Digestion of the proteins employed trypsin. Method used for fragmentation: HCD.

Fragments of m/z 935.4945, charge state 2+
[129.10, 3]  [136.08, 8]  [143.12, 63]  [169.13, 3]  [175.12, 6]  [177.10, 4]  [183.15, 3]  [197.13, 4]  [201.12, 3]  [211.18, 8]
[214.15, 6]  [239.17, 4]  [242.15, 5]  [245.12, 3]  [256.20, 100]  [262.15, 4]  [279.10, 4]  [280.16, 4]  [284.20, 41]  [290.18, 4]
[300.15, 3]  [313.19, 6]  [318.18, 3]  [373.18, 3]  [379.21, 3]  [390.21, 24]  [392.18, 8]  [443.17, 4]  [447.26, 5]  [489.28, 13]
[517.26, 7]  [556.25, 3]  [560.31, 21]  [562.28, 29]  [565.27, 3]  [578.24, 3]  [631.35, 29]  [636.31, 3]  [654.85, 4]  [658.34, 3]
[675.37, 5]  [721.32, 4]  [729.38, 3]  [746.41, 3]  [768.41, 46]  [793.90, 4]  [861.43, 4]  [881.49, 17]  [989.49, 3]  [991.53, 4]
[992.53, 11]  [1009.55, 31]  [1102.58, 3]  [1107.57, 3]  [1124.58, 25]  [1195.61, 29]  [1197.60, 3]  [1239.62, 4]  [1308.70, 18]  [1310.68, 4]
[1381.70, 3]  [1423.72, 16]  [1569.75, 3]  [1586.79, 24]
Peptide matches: {"(+57.02)-LLYDLADQLHAAVGASR": 0.45}
Fragment annotation:
ion	m/z
immonium Y	136.08
a1	143.12
y1	175.12
int QL-CO	214.15
int QL	242.15
y2-NH3	245.12
a2	256.20
y2	262.15
int YD	279.10
b2	284.20
int DLA	300.15
y4-NH3	373.18
int QLH	379.21
y4	390.21
int LYD	392.18
b3	447.26
y5	489.28
y6	560.31
b4	562.28
y7	631.35
y13^2+	654.85
b5	675.37
b6	746.41
y8	768.41
y15^2+	793.90
b7	861.43
y9	881.49
b8	989.49
y10-H2O	991.53
y10-NH3	992.53
y10	1009.55
b9	1102.58
y11	1124.58
y12	1195.61
b10	1239.62
y13	1308.70
b12	1381.70
y14	1423.72
y15-NH3	1569.75
y15	1586.79